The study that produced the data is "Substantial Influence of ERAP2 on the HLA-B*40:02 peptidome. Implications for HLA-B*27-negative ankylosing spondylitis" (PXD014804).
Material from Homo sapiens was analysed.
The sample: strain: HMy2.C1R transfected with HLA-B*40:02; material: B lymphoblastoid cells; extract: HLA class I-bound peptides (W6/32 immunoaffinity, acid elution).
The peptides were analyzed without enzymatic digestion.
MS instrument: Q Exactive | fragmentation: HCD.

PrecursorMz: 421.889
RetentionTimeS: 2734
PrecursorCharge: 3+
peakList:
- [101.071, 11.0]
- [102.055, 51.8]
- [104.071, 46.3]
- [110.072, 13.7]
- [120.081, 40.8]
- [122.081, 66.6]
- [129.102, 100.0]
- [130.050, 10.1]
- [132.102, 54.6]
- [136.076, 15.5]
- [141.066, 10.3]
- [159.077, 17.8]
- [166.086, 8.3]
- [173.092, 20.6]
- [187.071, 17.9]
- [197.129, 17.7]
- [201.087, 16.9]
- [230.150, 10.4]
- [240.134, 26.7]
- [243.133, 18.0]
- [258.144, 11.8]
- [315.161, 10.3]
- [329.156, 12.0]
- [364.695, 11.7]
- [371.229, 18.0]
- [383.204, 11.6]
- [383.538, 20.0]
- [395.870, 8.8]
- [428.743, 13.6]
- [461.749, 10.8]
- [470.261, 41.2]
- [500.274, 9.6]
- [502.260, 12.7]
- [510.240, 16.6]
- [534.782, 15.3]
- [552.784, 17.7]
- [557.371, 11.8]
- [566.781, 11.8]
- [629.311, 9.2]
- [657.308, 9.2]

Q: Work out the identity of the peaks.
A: 132.102 y1 | 258.144 b2 | 371.229 b3 | 500.274 b4 | 629.311 b5 | 315.161 b5^2 | 428.743 b7^2 | 502.260 b8^2 | 566.781 b9^2 | 243.133 y2-H2O | 240.134 b2-H2O | 230.150 a2 | 102.055 immonium E

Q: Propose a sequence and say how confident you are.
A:
#1 KELEEKVM(ox)EL: 0.99

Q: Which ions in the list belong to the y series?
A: y1.

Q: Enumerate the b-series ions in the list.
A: b2, b3, b4, b5, b7, b8 and b9.

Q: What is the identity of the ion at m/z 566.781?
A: m/z: 566.781 | Ion: b9^2 | Description: the first 9 residues (KELEEKVME), charge 2+

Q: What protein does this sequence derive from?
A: Protein 4.1 (EPB41, P11171), residues 361 to 370.